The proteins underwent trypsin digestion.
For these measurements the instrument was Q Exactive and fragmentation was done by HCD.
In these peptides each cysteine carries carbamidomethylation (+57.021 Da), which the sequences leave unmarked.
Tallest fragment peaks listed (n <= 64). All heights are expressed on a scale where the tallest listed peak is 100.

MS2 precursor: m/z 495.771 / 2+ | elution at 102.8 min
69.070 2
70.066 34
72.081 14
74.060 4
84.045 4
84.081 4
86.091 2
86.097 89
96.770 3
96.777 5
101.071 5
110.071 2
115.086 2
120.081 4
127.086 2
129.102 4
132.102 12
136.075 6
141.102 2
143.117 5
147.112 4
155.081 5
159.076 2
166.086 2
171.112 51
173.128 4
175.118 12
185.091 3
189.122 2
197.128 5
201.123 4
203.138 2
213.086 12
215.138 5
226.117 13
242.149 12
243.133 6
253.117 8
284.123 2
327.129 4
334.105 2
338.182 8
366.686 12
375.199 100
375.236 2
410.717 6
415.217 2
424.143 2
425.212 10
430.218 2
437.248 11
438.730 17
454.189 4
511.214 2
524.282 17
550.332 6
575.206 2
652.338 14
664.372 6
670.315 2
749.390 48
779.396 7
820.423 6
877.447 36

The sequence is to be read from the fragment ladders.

For the precursor at m/z 495.771 in charge state 2+, the neutral mass is 989.527 Da.

Reading the y ions from the C-terminus, with water plus a proton (19.018) as the start:
y1 175.118: +156.100 = R
y2 338.182: +163.064 = Y
y3 425.212: +87.030 = S
y4 524.282: +99.070 = V
y5 652.338: +128.056 = Q
y6 749.390: +97.052 = P
y7 820.423: +71.033 = A
y8 877.447: +57.024 = G
Difference between MH+ and the last y ion: 113.09 = L/I

Series: b; read from: N-terminus; start: a proton (1.007):
b2 171.112: +170.105 = possibly A + V, or G + L/I (order not shown)
b3 242.149: +71.037 = A

The peptide assignment is IGAPQVSYR, for which the calculated mass is 989.529 Da. The steps do not tell L from I, so the letters chosen there are not shown by the ladders.

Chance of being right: 0.99
Assignments: imm. P (70.066); imm. V (72.081); imm. Q-NH3 (84.045); imm. L/I (86.097); imm. Q (101.071); imm. Y (136.075); a2 (143.117); b2 (171.112); y1 (175.118); int PQ (226.117); b3 (242.149); y2 (338.182); y6-NH3++ (366.686); y6++ (375.199); y7++ (410.717); y3 (425.212); y4 (524.282); y5 (652.338); y6 (749.390); y7 (820.423); y8 (877.447)